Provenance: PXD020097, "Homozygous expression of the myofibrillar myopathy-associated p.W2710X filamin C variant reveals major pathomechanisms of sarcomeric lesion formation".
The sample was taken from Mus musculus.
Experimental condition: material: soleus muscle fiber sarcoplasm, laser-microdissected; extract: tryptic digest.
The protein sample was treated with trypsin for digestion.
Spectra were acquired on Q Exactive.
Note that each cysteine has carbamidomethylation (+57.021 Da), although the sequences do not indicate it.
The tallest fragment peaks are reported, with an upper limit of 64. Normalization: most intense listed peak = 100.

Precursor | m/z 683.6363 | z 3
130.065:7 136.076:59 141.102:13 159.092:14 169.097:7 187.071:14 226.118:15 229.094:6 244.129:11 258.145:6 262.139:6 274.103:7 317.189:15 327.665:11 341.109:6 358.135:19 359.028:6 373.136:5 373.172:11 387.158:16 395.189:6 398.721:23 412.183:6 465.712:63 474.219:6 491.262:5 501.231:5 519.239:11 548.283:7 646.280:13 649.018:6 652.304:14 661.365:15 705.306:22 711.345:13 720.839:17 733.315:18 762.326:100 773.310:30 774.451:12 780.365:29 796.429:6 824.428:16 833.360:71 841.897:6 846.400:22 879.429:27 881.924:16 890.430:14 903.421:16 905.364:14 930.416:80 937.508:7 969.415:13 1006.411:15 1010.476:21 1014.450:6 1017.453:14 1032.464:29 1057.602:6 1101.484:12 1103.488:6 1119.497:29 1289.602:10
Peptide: KDSEWSLGESPAGGEEQDK - firm, 99%
Modified residues: none; Calculated mass: 2047.8971 Da; Error: -4.9 ppm; Cleavages seen: 12 of 18; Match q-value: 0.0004; Species: Mus musculus; Precursor neutral mass: 2047.887 Da; Order not shown by the fragments: K1-D2, S3-W5, G14-E15, E16-Q17, D18-K19
Annotated peaks:
130.065 7 n/a
136.076 59 n/a
141.102 13 int. PA-CO
159.092 14 Imm-W
169.097 7 int. PA
187.071 14 int. GE
226.118 15 b2-H2O
229.094 6 n/a
244.129 11 b2
258.145 6 int. SLG
262.139 6 y2
274.103 7 int. GES
317.189 15 n/a
327.665 11 n/a
341.109 6 n/a
358.135 19 n/a
359.028 6 n/a
373.136 5 int. EQD
373.172 11 y3-NH3
387.158 16 n/a
395.189 6 n/a
398.721 23 n/a
412.183 6 int. PAGGE
465.712 63 y9^2
474.219 6 n/a
491.262 5 n/a
501.231 5 y4-H2O
519.239 11 y4
548.283 7 n/a
646.280 13 b5
649.018 6 n/a
652.304 14 n/a
661.365 15 n/a
705.306 22 y6
711.345 13 n/a
720.839 17 n/a
733.315 18 b6
762.326 100 y7
773.310 30 n/a
774.451 12 n/a
780.365 29 n/a
796.429 6 n/a
824.428 16 n/a
833.360 71 y8
841.897 6 n/a
846.400 22 b7
879.429 27 n/a
881.924 16 n/a
890.430 14 n/a
903.421 16 b8
905.364 14 n/a
930.416 80 y9
937.508 7 n/a
969.415 13 n/a
1006.411 15 n/a
1010.476 21 n/a
1014.450 6 b9-H2O
1017.453 14 y10
1032.464 29 b9
1057.602 6 n/a
1101.484 12 b10-H2O
1103.488 6 n/a
1119.497 29 b10
1289.602 10 n/a
Further peaks fit a co-eluting peptide: NNEMVQFNTDR (2+, m/z 684.30): 229.094 [b2], 358.135 [b3], 652.304 [y5], 780.365 [y6], 879.429 [y7], 1010.476 [y8]